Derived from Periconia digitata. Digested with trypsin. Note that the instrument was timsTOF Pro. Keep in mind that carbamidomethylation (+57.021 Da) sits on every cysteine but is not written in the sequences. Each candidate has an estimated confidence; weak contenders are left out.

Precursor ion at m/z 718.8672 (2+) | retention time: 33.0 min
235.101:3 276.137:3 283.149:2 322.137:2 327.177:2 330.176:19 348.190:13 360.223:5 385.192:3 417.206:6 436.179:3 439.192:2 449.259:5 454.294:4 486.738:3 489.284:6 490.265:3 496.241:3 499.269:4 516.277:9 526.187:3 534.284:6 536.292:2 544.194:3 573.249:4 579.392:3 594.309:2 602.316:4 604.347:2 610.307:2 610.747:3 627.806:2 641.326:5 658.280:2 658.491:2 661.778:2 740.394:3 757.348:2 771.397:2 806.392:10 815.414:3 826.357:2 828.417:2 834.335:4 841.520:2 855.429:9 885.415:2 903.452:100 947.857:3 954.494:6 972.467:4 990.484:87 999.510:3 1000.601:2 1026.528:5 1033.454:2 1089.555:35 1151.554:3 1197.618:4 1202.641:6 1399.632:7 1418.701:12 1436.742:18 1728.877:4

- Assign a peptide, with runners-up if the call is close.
  - FSIVSPPSFDNVK | 99%

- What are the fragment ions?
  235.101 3 none
276.137 3 none
283.149 2 none
322.137 2 none
327.177 2 none
330.176 19 b3-18
348.190 13 b3
360.223 5 y3
385.192 3 none
417.206 6 none
436.179 3 none
439.192 2 none
449.259 5 none
454.294 4 none
486.738 3 y9-18^2
489.284 6 none
490.265 3 none
496.241 3 none
499.269 4 none
516.277 9 b5-18
526.187 3 none
534.284 6 b5
536.292 2 none
544.194 3 none
573.249 4 none
579.392 3 none
594.309 2 none
602.316 4 none
604.347 2 none
610.307 2 none
610.747 3 none
627.806 2 none
641.326 5 none
658.280 2 internal-PPSFDN
658.491 2 none
661.778 2 none
740.394 3 none
757.348 2 none
771.397 2 none
806.392 10 y7
815.414 3 b8
826.357 2 none
828.417 2 none
834.335 4 none
841.520 2 none
855.429 9 none
885.415 2 none
903.452 100 y8
947.857 3 none
954.494 6 none
972.467 4 y9-18
990.484 87 y9
999.510 3 none
1000.601 2 none
1026.528 5 none
1033.454 2 none
1089.555 35 y10
1151.554 3 none
1197.618 4 none
1202.641 6 y11
1399.632 7 none
1418.701 12 none
1436.742 18 precursor
1728.877 4 none

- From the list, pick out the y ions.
  y3, y7, y8, y9, y10 and y11.

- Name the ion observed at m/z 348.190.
  m/z 348.190: b3, the first 3 residues (FSI), charge 1+.

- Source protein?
  Uncharacterized protein (PDIGIT_LOCUS9981, A0A9W4XQB8), residues 87 to 99.